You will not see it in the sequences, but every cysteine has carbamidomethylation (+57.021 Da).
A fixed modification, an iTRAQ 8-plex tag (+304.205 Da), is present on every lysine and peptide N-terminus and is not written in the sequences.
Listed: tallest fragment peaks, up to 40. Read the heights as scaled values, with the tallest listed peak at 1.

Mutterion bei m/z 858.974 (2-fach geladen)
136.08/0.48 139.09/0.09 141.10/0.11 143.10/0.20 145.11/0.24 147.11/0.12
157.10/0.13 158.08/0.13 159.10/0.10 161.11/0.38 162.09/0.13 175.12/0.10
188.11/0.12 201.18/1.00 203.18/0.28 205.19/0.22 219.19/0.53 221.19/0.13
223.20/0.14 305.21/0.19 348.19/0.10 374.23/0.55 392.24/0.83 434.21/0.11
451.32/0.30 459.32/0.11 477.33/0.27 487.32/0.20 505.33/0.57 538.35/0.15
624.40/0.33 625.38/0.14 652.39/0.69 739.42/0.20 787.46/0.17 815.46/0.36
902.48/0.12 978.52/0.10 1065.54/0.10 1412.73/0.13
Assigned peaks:
451.32,y1
538.35,y2
625.38,y3
739.42,y4
902.48,y5
1065.54,y6
392.24,b1
505.33,b2
652.39,b3
815.46,b4
978.52,b5
487.32,b2-H2O
477.33,a2
624.40,a3
787.46,a4
136.08,immonium Y
305.21,intact tag
First choice: SLFYYNSSK
Estimated confidence: firm, 99%
Chemical formula: C66[13C]14H121N17[15N]2O22 | Theoretical neutral mass: 1715.9344 Da | Intensity explained: 50% | Bonds covered: 8 of 8 | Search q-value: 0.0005 | Taxon: Phaeodactylum tricornutum | Neutral mass: 1715.933 Da | Order not shown by the fragments: none

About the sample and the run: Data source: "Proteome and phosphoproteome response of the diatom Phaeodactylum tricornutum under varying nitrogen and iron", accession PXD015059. Sample species: Phaeodactylum tricornutum. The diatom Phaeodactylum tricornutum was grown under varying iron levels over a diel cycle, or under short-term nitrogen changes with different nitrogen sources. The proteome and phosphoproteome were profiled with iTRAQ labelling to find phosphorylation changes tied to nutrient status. Sample conditions: material: cells. The enzyme used for digestion was trypsin. Run on LTQ Orbitrap Velos.